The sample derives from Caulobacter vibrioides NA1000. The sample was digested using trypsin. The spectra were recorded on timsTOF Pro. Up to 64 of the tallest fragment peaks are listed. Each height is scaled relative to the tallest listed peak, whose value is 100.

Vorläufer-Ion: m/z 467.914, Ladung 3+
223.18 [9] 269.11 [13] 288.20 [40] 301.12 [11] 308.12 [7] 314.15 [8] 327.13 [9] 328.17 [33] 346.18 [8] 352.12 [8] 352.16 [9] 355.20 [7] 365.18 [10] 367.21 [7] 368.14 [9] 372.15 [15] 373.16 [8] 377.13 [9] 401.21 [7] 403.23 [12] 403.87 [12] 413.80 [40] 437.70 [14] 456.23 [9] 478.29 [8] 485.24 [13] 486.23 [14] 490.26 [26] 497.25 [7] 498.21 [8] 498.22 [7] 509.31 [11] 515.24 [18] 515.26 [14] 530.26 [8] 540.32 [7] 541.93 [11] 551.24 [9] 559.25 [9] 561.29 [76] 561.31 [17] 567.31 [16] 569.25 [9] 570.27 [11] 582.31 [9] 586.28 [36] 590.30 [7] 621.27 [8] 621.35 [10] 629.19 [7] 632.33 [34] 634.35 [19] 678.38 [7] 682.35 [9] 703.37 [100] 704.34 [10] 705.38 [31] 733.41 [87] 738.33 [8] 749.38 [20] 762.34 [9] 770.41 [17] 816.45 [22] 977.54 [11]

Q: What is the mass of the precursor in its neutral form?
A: Take the m/z, subtract 1.00728, multiply what remains by 3, and you get 1400.720 Da.

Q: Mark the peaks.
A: 288.20 is y2; 301.12 is int. ADN; 372.15 is int. ADNA; 401.21 is b4; 403.23 is y3; 490.26 is y4; 498.22 is b5-NH3; 515.24 is b5; 561.29 is y5; 569.25 is b6-NH3; 586.28 is b6; 632.33 is y6; 682.35 is b7-NH3; 703.37 is y7; 770.41 is b8; 816.45 is y8

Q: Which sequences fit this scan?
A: TLADNAIAAASDLR (prob. 99%)

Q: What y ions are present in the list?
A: y2, y3, y4, y5, y6, y7 and y8.

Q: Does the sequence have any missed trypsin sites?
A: No.

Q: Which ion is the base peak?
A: The signal at m/z 703.37 corresponds to y7, namely the last 7 residues (AAASDLR), charge 1+.

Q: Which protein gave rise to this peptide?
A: DUF2170 domain-containing protein (CCNA_02448, A0A0H3C934), residues 199 to 212.